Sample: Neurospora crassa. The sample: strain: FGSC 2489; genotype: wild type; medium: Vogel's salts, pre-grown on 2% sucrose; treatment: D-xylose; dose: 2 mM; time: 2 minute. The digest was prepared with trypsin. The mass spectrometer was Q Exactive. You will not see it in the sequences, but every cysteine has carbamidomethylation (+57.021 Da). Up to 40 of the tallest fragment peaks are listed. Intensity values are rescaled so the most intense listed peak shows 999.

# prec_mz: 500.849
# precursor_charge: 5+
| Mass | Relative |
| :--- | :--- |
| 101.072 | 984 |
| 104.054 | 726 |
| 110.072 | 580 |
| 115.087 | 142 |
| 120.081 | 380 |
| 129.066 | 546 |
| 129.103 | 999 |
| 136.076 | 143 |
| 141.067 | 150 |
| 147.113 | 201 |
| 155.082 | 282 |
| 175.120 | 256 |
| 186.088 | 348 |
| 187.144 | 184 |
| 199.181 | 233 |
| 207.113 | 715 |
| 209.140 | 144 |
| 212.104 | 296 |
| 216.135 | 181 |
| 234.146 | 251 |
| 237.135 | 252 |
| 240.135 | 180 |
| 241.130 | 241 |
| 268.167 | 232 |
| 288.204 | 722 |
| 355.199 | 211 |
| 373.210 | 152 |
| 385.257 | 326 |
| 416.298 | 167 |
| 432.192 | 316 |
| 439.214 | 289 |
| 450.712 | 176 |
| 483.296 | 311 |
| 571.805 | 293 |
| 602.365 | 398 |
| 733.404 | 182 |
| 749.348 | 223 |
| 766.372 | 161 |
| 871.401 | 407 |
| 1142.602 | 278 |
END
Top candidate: MEKLPAADGDDSKPGPSAMGELRK (0.60)
Marked peaks: 104.054 immonium M; 129.103 y1-H2O; 147.113 y1; 240.135 int(PAA); 416.298 y3; 571.805 y11²⁺; 602.365 y5; 733.404 y6; 1142.602 y11